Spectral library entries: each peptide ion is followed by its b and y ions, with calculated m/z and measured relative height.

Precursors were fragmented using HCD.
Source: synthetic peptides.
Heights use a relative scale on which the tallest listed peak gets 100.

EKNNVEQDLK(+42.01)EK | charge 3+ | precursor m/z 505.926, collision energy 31
147.113 11 y1
258.145 23 b2
276.155 26 y2
280.176 5 y4(2+)
293.153 2 b5(2+)
357.674 2 b6(2+)
372.188 4 b3
401.719 4 y6(2+)
446.261 85 y3
486.231 27 b4
559.345 60 y4
585.299 13 b5
674.372 100 y5
693.865 4 y11(2+)
714.342 8 b6
802.430 74 y6
931.473 37 y7
957.427 5 b8

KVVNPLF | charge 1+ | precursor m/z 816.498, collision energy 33
228.171 9 b2
279.170 16 y2
327.239 39 b3
376.223 100 y3
441.282 37 b4
490.266 32 y4
538.335 11 b5
651.419 36 b6

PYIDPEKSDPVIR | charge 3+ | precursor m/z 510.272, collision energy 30
175.119 9 y1
242.666 8 y4(2+)
261.123 33 b2
374.207 6 b3
387.271 2 y3
407.743 9 y7(2+)
472.264 3 y8(2+)
484.324 78 y4
489.234 33 b4
520.790 100 y9(2+)
523.245 6 b9(2+)
578.304 23 y10(2+)
586.287 4 b5
599.351 10 y5
621.306 2 b11(2+)
634.846 28 y11(2+)
686.383 33 y6
715.330 7 b6
716.378 34 y12(2+)
814.478 15 y7
943.521 3 y8
1040.573 6 y9
1155.600 3 y10

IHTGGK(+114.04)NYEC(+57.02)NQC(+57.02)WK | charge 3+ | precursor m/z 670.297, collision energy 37
147.113 18 y1
251.150 100 b2
333.192 25 y2
352.198 11 b3
466.241 3 b5
493.223 45 y3
621.281 13 y4
708.379 8 b6
735.324 28 y5
822.422 5 b7
895.355 53 y6
1024.397 39 y7
1187.461 14 y8
1301.504 12 y9

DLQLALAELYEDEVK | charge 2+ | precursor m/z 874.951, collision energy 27
147.113 8 y1
229.118 23 b2
246.181 7 y2
357.177 82 b3
375.224 5 y3
470.261 43 b4
490.251 16 y4
541.298 65 b5
619.293 19 y5
654.382 32 b6
725.419 19 b7
760.896 3 y13(2+)
782.357 41 y6
854.462 17 b8
895.441 30 y7
967.546 8 b9
1024.483 56 y8
1095.520 100 y9
1130.609 2 b10
1208.604 83 y10
1279.642 68 y11
1374.679 1 b12
1392.726 34 y12
1520.784 3 y13

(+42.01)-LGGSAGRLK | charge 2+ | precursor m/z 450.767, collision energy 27
147.113 5 y1
213.123 17 b2
260.197 3 y2
270.145 14 b3
272.682 2 y5(2+)
316.198 12 y6(2+)
344.709 17 y7(2+)
357.177 4 b4
373.219 73 y8(2+)
473.319 27 y4
544.357 19 y5
631.389 19 y6
641.337 3 b7
688.410 13 y7
745.432 100 y8
754.421 6 b8

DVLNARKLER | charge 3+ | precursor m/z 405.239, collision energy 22
215.103 8 b2
386.743 2 y6(2+)
399.235 3 b7(2+)
443.764 16 y7(2+)
500.307 100 y8(2+)
549.841 2 y9(2+)

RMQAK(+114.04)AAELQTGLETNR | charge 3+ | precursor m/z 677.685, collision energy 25
175.119 2 y1
288.149 2 b2
289.162 2 y2
365.195 4 b5(2+)
390.210 10 y3
395.706 3 y7(2+)
400.713 6 b6(2+)
416.207 8 b3
436.232 11 b7(2+)
459.736 8 y8(2+)
487.245 16 b4
500.753 31 b8(2+)
516.278 5 y9(2+)
519.252 19 y4
557.295 43 b9(2+)
621.325 34 b10(2+)
632.336 14 y5
651.836 1 y12(2+)
671.848 22 b11(2+)
689.358 66 y6
700.359 6 b12(2+)
729.382 10 b5
756.901 6 b13(2+)
790.405 100 y7
800.420 12 b6
821.422 4 b14(2+)
871.457 13 b7
872.453 4 y15(2+)
918.464 54 y8
1000.499 25 b8
1031.548 22 y9
1113.583 14 b9
1160.591 10 y10
1231.628 4 y11
1241.642 4 b10
1302.665 2 y12

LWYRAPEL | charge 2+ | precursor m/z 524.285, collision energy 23
132.102 68 y1
300.171 39 b2
358.197 6 y3
429.234 4 y4
458.737 21 b7(2+)
467.743 11 y7(2+)
585.336 7 y5
619.335 5 b4
690.372 9 b5
748.399 100 y6
916.468 21 b7
934.478 19 y7